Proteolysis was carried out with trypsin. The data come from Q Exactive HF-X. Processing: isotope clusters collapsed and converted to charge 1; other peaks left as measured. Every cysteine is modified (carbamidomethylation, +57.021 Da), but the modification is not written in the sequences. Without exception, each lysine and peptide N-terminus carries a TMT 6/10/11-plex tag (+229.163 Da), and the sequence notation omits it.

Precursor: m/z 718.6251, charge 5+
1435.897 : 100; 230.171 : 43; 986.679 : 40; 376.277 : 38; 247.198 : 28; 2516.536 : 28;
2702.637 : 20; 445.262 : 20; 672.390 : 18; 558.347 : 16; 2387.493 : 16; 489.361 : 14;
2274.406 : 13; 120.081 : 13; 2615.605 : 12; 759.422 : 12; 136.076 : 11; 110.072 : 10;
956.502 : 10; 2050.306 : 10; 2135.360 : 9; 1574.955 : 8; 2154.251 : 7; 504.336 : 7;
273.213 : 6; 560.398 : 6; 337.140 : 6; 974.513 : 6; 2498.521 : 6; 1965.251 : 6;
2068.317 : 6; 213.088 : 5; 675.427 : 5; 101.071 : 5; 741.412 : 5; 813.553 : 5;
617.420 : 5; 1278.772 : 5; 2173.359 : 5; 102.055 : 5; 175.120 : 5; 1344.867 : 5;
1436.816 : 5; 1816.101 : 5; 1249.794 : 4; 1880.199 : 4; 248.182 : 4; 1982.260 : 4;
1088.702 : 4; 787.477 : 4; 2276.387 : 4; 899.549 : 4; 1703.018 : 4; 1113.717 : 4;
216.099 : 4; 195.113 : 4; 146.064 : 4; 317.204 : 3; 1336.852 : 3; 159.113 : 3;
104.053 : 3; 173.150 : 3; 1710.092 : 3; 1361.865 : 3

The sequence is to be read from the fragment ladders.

The precursor sits at m/z 718.6251 with charge 5+, so the neutral mass is 3588.089 Da.

y-ion ladder, read starting at the C-terminus, from H2O plus a proton (19.018):
y1 376.277: +357.259 = K(+229.16)
y2 504.336: +128.059 = Q
y3 617.420: +113.084 = L/I
y ion 1344.867: +727.447 = residues not identified by this step
y ion 1574.955: +230.088 = a mass that would fit E + T
y ion 1703.018: +128.063 = Q
y ion 1816.101: +113.083 = L/I
y ion 2173.359: +357.258 = K(+229.16)
y ion 2274.406: +101.047 = T
y ion 2387.493: +113.087 = L/I
y ion 2516.536: +129.043 = E
y ion 2615.605: +99.069 = V
y ion 2702.637: +87.032 = S
Remainder from the last y ion to MH+: 886.46 = residues not identified by this step

b series | from N-terminus | start H+ (1.007):
b1 317.204: +316.197 = S with the terminal +229.16
b2 445.262: +128.058 = Q
b3 558.347: +113.085 = L/I
b4 672.390: +114.043 = N
b5 759.422: +87.032 = S
b7 974.513: +215.091 = a mass that would fit N + T, or Q + S

Between the cleavages of b 759.422 and y 2702.637, by the precursor mass: 128.04 = Q

What the steps support is SQLNSQSVELTKLQ(230.088 Da)(727.447 Da)LQK; they leave the rest open. Read L as L or I.

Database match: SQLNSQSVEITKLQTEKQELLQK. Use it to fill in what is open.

230.088 = TE (calculated 230.090)
727.447 = K(tmt)QEL (calculated 727.443)
Calculated mass 3588.091 Da; observed 3588.089 Da.

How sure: very strong, 99%
Identified fragments:
imm Q: 101.071
imm E: 102.055
cleaved tag: 230.171
b1+: 317.204
y1+: 376.277
b2+: 445.262
y2+: 504.336
b3+: 558.347
y3+: 617.420
b4+: 672.390
b5-H2O+: 741.412
b5+: 759.422
y11-H2O++: 899.549
b7-H2O+: 956.502
b7+: 974.513
y7+: 1344.867
y9+: 1574.955
y10+: 1703.018
y11+: 1816.101
y12+: 2173.359
y13+: 2274.406
y14+: 2387.493
y15-H2O+: 2498.521
y15+: 2516.536
y16+: 2615.605
y17+: 2702.637